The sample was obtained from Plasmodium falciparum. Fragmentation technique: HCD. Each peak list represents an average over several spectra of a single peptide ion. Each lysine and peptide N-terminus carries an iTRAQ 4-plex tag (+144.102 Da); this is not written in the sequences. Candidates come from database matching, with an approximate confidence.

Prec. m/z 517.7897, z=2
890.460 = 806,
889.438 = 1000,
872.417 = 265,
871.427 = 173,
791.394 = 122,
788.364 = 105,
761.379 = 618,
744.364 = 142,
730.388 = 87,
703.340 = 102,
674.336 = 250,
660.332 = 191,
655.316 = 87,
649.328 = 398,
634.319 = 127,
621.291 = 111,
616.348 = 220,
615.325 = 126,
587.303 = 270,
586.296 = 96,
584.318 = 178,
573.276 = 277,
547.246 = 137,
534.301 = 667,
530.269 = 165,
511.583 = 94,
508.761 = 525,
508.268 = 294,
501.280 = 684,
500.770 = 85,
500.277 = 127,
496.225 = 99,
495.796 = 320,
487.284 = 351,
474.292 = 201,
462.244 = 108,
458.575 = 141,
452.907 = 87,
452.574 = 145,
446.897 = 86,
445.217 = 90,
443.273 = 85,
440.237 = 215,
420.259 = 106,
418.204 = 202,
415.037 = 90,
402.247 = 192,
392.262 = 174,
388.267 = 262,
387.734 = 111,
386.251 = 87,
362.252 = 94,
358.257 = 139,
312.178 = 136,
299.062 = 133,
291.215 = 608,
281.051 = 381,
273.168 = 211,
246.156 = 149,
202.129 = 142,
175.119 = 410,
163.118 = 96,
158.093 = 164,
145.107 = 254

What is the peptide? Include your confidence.
GAIDNEK - 99%

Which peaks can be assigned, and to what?
* 291.215 = y1
* 420.259 = y2
* 534.301 = y3
* 649.328 = y4
* 202.129 = b1
* 273.168 = b2
* 386.251 = b3
* 501.280 = b4
* 615.325 = b5
* 744.364 = b6
* 402.247 = y2-H2O
* 358.257 = a3
* 145.107 = tag ion